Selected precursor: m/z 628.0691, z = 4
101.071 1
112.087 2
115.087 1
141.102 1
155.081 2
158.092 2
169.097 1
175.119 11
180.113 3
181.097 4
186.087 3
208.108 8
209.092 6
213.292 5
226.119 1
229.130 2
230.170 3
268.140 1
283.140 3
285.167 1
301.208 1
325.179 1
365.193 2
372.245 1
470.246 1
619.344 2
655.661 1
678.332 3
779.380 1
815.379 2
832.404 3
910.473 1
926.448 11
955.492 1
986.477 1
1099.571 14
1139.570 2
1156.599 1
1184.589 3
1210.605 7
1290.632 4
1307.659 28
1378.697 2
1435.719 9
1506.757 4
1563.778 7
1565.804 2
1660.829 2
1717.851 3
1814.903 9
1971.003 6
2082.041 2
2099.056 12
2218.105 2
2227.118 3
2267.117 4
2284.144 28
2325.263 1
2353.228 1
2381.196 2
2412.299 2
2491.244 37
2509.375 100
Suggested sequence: QPGQQRPGPGAGAPAGRPEGGGPWAR, 99%
Mods: none
Formula: C107H165N39O32
Error: -0.4 ppm
Share of listed intensity explained: 51%
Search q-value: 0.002
Protein's organism: Homo sapiens
Measured neutral mass: 2508.247 Da
Peak identities: y24 at 2284.144, y13 at 1307.659, y22 at 2099.056, y1 at 175.119, y9 at 926.448, y15 at 1435.719, y20 at 1814.903, b2-H2O at 208.108, y17 at 1563.778, y12 at 1210.605, y21 at 1971.003, b2-NH3 at 209.092, y16 at 1506.757, y24-NH3 at 2267.117, y13-NH3 at 1290.632, b3 at 283.140, y19 at 1717.851, b13-H2O at 1184.589, b6-NH3 at 678.332, b8-NH3 at 832.404, int(GQ) at 186.087, y23 at 2227.118, y18 at 1660.829, y11 at 1139.570, y25 at 2381.196, imm. R-NH3 at 112.087, b17-H2O at 1565.804, y2-NH3 at 229.130, y1-NH3 at 158.092, y14 at 1378.697, int(PG) at 155.081, y22-NH3 at 2082.041, int(AP) at 169.097, int(AP-CO) at 141.102, b2 at 226.119, b10-NH3 at 986.477, int(GQQR) at 470.246, int(QR) at 285.167, a1 at 101.071

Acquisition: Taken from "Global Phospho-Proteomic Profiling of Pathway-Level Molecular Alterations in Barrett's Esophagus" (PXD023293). Species sampled: Homo sapiens. Enzyme: trypsin. Analysis was carried out on Q Exactive HF-X. Charge deconvolution was applied to those fragments whose charge was readable.